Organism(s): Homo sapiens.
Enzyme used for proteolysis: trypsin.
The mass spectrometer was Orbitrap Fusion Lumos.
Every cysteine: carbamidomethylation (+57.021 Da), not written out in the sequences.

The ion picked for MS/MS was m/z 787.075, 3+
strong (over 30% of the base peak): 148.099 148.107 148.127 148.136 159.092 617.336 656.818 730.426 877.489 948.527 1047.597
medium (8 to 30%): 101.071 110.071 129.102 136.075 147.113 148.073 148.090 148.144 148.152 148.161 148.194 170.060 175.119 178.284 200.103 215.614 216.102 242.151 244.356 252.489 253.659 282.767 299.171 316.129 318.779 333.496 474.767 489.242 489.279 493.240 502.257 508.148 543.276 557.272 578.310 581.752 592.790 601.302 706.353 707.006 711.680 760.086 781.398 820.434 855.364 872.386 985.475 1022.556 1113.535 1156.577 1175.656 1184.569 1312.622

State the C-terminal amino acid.
Residue: lysine (K).

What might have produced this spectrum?
1. WEAERAELQAQVAFLQGERK (firm, 99%)

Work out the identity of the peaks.
101.071 is immonium Q; 129.102 is y1-H2O; 147.113 is y1; 159.092 is immonium W; 200.103 is int QA; 242.151 is int LQ; 299.171 is int AQV; 316.129 is b2; 474.767 is y8 2+; 489.279 is y4; 493.240 is b8 2+; 557.272 is b9 2+; 592.790 is b10 2+; 617.336 is y5; 656.818 is b11 2+; 706.353 is b12 2+; 730.426 is y6; 781.398 is precursor-NH3 3+; 855.364 is b7-NH3; 872.386 is b7; 877.489 is y7; 948.527 is y8; 985.475 is b8; 1022.556 is y18 2+; 1047.597 is y9; 1113.535 is b9; 1156.577 is a10; 1175.656 is y10; 1184.569 is b10; 1312.622 is b11